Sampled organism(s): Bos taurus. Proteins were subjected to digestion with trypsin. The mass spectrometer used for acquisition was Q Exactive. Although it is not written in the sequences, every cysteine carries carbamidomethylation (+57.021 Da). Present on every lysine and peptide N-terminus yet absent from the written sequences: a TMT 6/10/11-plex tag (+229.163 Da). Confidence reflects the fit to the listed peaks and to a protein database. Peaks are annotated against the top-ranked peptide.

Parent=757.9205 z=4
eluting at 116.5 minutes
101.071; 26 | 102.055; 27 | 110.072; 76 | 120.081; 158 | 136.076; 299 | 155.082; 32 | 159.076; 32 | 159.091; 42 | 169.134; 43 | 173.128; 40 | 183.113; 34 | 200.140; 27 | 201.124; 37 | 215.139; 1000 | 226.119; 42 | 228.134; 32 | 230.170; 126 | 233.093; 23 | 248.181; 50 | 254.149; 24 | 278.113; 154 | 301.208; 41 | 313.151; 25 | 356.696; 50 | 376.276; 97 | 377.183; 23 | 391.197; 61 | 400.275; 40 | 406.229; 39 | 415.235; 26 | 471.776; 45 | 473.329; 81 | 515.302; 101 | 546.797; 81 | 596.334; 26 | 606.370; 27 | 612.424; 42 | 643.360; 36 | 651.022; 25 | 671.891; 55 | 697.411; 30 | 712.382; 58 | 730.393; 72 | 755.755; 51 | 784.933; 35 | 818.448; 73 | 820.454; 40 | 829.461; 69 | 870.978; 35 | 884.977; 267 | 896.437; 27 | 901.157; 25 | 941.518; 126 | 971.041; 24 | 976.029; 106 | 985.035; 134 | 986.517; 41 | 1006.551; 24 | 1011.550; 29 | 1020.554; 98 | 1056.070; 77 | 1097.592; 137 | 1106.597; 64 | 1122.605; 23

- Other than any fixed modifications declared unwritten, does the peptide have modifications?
  No modifications to list.

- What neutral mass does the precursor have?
  3027.653 Da, where the mass equals 4 times (m/z − 1.00728).

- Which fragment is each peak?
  {"y2 +PV": 215.139, "b1 +A": 301.208, "b2 +V": 400.275, "b3 +D": 515.302, "b4 +Q": 643.360, "b5 +S": 730.393, "b6 +V": 829.461, "b10^2": 671.891, "b12^2 +PE": 784.933, "b13^2 +A": 820.454, "b14^2 +E": 884.977, "b15^2 +L": 941.518, "b16^2 +S": 985.035, "b17^2 +A": 1020.554, "b18^2 +A": 1056.070, "b19^2 +T": 1106.597, "b5-H2O": 712.382, "b16-H2O^2": 976.029, "b17-H2O^2": 1011.550, "b19-H2O^2": 1097.592, "int SA": 159.076, "int LS-CO": 173.128, "int LS-H2O": 183.113, "int NL-CO": 200.140, "int LS": 201.124, "int NL": 228.134, "int YN": 278.113, "int VYN": 377.183, "int YNL": 391.197, "immonium Q": 101.071, "immonium E": 102.055, "immonium Y": 136.076, "cleaved tag": 230.170}

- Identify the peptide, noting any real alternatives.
  #1 AVDQSVLLMRPEAELSAATVYNLLPV - 99%

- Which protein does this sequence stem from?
  Alpha-2-macroglobulin (A2M, Q7SIH1), residues 599 to 624.

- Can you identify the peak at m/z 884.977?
  m/z 884.977 is assigned as b14^2, that is, the first 14 residues (AVDQSVLLMRPEAE), charge 2+.

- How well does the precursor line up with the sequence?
  Compared with the calculated m/z (757.9202), the error amounts to +0.4 ppm.